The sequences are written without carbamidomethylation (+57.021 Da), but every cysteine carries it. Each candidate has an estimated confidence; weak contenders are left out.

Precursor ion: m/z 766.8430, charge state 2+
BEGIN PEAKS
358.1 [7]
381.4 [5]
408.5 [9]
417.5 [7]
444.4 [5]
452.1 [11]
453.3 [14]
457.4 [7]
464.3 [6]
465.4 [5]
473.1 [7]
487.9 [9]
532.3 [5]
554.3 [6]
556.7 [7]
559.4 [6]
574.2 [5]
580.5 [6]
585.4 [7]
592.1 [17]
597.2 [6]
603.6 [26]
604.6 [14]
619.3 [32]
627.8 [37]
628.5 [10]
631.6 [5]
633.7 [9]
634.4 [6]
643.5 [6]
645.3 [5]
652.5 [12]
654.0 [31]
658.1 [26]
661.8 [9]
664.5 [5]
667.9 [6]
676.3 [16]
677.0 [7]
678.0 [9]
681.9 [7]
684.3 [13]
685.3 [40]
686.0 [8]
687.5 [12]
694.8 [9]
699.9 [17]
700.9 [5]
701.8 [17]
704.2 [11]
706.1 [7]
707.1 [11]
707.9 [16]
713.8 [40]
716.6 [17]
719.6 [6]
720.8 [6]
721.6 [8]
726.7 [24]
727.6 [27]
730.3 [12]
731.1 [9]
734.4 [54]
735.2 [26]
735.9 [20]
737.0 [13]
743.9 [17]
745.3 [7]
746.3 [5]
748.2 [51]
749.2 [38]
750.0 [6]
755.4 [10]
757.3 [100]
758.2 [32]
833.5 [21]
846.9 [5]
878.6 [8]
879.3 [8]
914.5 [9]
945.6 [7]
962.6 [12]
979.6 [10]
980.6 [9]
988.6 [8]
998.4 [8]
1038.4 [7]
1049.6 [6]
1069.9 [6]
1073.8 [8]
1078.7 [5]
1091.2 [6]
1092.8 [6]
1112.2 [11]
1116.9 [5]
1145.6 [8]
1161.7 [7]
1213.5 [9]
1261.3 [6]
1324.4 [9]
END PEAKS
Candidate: YDYEEVDSDAAKK [99%]
PTMs: none
Error: +2.4 ppm
Matched intensity: 16%
Protein match: phosphoglucomutase (alpha-D-glucose-1,6-bisphosphate-dependent) (M408DRAFT_21063, A0A0C3BK44)
Measured neutral mass: 1531.671 Da
Order taken from the database: Y3-E4, D9-K13
Explained peaks:
y5+: 532.3
y6+: 619.3
y7+: 734.4
y8+: 833.5
y9+: 962.6
y11++: 627.8
y12++: 685.3
b7+: 914.5

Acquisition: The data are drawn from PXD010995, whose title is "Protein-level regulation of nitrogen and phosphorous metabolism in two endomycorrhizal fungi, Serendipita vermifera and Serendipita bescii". Derived from Serendipita vermifera MAFF 305830. Sample conditions: method: 2D LC-MS/MS, LTQ Orbitrap. Enzyme used for proteolysis: trypsin. Fragments were measured at unit resolution, so match them within 0.5 m/z.